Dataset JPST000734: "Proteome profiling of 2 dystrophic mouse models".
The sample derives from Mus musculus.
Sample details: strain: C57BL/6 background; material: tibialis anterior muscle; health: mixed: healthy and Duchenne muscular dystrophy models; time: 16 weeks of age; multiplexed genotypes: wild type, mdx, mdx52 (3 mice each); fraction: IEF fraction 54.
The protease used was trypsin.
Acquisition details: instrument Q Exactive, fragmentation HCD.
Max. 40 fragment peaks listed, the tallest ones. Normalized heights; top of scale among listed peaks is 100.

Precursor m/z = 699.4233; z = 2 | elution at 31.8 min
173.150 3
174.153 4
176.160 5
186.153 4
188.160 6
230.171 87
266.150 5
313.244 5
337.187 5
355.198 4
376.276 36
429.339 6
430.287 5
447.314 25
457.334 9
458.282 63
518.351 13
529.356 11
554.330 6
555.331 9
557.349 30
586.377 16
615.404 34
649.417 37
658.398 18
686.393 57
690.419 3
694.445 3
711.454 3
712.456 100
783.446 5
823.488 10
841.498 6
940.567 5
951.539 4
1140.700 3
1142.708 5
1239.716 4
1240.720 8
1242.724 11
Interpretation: [TMT6plex]-K[Succinyl]VEPPAAK[TMT6plex]
Confidence: 0.90
Lower-ranked matches: none
Modifications: a TMT 6/10/11-plex tag on the N-terminus, succinylation on K1 and a TMT 6/10/11-plex tag on K8; Molecular formula: C58[13C]8H110N12[15N]2O18; Monoisotopic mass: 1396.8332 Da; Intensity explained: 78%; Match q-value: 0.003; Organism: Mus musculus; Neutral mass: 1396.832 Da; Stretches of unproven order: none
Annotation: 230.171 = tag ion | 266.150 = internal-PPA | 337.187 = internal-PPAA | 376.276 = y1 | 430.287 = a1 | 447.314 = y2 | 458.282 = b1 | 518.351 = y3 | 529.356 = a2 | 557.349 = b2 | 615.404 = y4 | 658.398 = a3 | 686.393 = b3 | 690.419 = precursor-H2O++ | 712.456 = y5 | 783.446 = b4 | 823.488 = y6-H2O | 841.498 = y6 | 940.567 = y7 | 951.539 = b6